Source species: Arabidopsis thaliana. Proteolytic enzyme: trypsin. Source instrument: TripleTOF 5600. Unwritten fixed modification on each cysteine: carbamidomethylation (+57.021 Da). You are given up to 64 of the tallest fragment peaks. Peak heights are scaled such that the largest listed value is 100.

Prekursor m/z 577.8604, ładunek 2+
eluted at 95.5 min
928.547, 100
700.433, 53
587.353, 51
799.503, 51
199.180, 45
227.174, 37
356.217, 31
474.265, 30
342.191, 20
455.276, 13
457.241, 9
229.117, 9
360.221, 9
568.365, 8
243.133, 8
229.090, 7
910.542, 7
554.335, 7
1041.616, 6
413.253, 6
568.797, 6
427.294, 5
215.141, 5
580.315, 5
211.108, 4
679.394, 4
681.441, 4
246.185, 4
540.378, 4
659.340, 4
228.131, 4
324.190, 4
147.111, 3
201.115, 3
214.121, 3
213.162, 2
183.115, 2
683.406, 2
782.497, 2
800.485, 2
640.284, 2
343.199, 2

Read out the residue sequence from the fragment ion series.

Taking the precursor at m/z 577.8604 with its charge of 2+, we get a neutral mass of 1153.706 Da.

y ions read from the C-terminal end; the starting point is water plus a proton (19.018):
y1 147.111: +128.093 = K
y2 246.185: +99.074 = V
y3 360.221: +114.036 = N
y4 474.265: +114.044 = N
y5 587.353: +113.088 = L/I
y6 700.433: +113.080 = L/I
y7 799.503: +99.070 = V
y8 928.547: +129.044 = E
y9 1041.616: +113.069 = L/I
Step from the last y ion to MH+: 113.10 = L/I

Beginning at a proton (1.007), read the b ions from the N-terminus:
b2 227.174: +226.167 = a gap consistent with L/I + L/I
b3 356.217: +129.043 = E
b5 568.365: +212.148 = a gap, perhaps L/I + V
b6 681.441: +113.076 = L/I

This spectrum was matched to LLEVLLNNVK, which has a computed mass of 1153.707 Da. The mass differences alone cannot distinguish L from I.

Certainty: 0.99
Fragment assignments: 147.111: y1, 199.180: a2, 211.108: internal EV-H2O, 227.174: b2, 228.131: internal LN, 229.090: internal NN, 229.117: internal EV, 243.133: internal LE, 246.185: y2, 343.199: y3-NH3, 356.217: b3, 360.221: y3, 457.241: y4-NH3, 474.265: y4, 568.365: b5, 587.353: y5, 681.441: b6, 683.406: y6-NH3, 700.433: y6, 799.503: y7, 910.542: y8-H2O, 928.547: y8, 1041.616: y9